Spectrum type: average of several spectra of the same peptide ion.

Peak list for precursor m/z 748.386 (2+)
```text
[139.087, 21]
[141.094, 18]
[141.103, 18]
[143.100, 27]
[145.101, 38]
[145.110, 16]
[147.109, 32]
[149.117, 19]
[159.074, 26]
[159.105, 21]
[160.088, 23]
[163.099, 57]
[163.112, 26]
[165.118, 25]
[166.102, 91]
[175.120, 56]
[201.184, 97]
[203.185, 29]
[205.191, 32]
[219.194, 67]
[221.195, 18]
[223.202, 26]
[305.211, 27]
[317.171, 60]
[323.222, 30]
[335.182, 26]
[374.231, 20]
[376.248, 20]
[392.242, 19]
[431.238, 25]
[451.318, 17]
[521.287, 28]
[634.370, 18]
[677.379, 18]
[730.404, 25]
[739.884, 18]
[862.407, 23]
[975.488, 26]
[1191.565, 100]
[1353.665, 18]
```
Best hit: [iTRAQ8plex]-SELSQSEQQR (99%)
Modified residues: an iTRAQ 8-plex tag on the N-terminus
Chemical formula: C53[13C]7H102N19[15N]O24
Theoretical neutral mass: 1494.7581 Da
Bonds covered: 5 of 9
Protein: Phage shock protein B (pspB, P0AFM9)
Organism: Escherichia coli
What each peak is: 175.120 y1, 305.211 cleaved tag, 392.242 b1, 431.238 y3, 521.287 b2, 634.370 b3, 739.884 prec-NH3(2+), 862.407 y7, 975.488 y8

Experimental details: The sample originates from Escherichia coli. Fragmented by HCD.